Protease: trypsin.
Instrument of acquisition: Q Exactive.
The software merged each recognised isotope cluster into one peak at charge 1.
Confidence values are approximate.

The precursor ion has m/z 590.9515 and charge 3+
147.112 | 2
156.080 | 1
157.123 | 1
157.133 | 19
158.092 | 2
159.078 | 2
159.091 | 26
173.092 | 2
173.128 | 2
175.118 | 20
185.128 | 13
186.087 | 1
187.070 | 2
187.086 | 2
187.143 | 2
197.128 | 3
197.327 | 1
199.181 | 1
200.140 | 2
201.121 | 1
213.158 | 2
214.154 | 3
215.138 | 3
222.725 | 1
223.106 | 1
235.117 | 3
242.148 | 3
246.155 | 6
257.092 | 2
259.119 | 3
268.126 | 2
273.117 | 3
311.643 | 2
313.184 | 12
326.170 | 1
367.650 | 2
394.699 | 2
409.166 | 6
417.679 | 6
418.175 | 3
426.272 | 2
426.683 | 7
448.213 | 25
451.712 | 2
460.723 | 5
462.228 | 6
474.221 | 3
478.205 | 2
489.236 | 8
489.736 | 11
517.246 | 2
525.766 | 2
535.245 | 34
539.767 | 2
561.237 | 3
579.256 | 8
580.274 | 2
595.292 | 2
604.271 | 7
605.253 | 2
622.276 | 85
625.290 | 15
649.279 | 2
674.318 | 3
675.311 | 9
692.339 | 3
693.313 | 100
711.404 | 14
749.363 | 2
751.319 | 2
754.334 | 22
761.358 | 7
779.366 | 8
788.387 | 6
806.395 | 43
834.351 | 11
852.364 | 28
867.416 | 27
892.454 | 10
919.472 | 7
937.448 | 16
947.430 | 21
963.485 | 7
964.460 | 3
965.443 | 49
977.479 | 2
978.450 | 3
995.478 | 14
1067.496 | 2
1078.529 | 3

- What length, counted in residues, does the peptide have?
  Peptide length = 16 residues.

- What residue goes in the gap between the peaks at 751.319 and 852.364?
  The spacing comes out at 101.045. That corresponds to threonine (T), residue mass 101.048.

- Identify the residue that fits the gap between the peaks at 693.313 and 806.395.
  The gap is 113.082, which matches leucine or isoleucine (L/I), residue mass 113.084.

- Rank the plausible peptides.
  WSPHNETILASSGTDR
Conf.: firm, 99%
Other candidates: n/a

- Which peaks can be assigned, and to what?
  - y_1, 175.12
- y_4, 448.21
- y_5, 535.25
- y_5²⁺, 268.13
- y_7, 693.31
- y_8, 806.40
- y_9, 919.47
- y_14²⁺, 749.36
- b_5, 622.28
- b_5²⁺, 311.64
- b_6, 751.32
- b_7, 852.36
- b_7²⁺, 426.68
- b_8, 965.44
- b_9, 1078.53
- b_9²⁺, 539.77
- y_1-NH3, 158.09
- y_2-NH3, 273.12
- y_5-H2O²⁺, 259.12
- y_7-H2O, 675.31
- y_8-H2O, 788.39
- y_8-H2O²⁺, 394.70
- b_6-NH3²⁺, 367.65
- b_7-H2O, 834.35
- b_7-H2O²⁺, 417.68
- b_7-NH3²⁺, 418.18
- b_8-H2O, 947.43
- b_8-H2O²⁺, 474.22
- a_8, 937.45
- internal LA-CO, 157.13
- internal AS, 159.08
- internal LA, 185.13
- internal TI-CO, 187.14
- internal TI-H2O, 197.13
- internal TI, 215.14
- internal PH, 235.12
- internal PHNE, 478.21
- immonium W, 159.09

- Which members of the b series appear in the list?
  b5, b6, b7, b8 and b9.

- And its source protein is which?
  Histone-binding protein RBBP4 (RBBP4, Q09028), residues 325 to 340 (other genes whose proteins hold it: 1).

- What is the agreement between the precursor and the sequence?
  The calculated m/z is 590.9517, so the error is -0.3 ppm.